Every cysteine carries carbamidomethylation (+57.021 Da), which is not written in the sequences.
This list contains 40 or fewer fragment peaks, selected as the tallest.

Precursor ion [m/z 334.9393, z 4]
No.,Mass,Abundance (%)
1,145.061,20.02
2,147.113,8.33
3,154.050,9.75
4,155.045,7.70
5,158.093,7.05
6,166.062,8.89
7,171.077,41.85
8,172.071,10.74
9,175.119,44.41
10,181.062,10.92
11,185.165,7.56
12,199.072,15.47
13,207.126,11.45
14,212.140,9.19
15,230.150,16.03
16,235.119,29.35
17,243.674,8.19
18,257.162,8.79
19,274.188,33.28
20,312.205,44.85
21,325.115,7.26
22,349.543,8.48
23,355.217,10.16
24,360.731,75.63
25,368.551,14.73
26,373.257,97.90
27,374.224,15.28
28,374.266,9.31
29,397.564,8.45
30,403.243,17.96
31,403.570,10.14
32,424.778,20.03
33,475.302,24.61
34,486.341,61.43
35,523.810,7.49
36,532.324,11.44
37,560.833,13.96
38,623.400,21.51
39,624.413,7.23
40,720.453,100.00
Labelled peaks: 175.119 [y1 +R], 274.188 [y2 +V], 373.257 [y3 +V], 486.341 [y4 +I], 243.674 [y4^2], 623.400 [y5 +H], 312.205 [y5^2], 720.453 [y6 +P], 360.731 [y6^2], 424.778 [y7^2 +K], 475.302 [y8^2 +T], 532.324 [y9^2 +N], 355.217 [y9^3], 560.833 [y10^2 +G], 374.224 [y10^3], 158.093 [y1-NH3], 257.162 [y2-NH3], 523.810 [y9-NH3^2], 199.072 [b2-H2O], 145.061 [int SG], 172.071 [int GN], 207.126 [int PH-CO], 212.140 [int TK-H2O], 230.150 [int TK], 235.119 [int PH]
First choice: ESGNTKPHIVVR
Probability correct: 99%
Precursor error: +1.6 ppm; Matched intensity: 80%; Bonds covered: 10 of 11; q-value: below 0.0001; Observed mass: 1335.728 Da; Order not fixed by the main ion series: E1-S2

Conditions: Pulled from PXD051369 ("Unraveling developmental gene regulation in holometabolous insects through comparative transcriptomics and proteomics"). The sample is from Bombyx mori. Experimental condition: material: whole animal; time: pupa, day 3 post-pupation; stage: pupa. The digest was prepared with trypsin. MS instrument: Orbitrap Exploris 480 | fragmentation: HCD.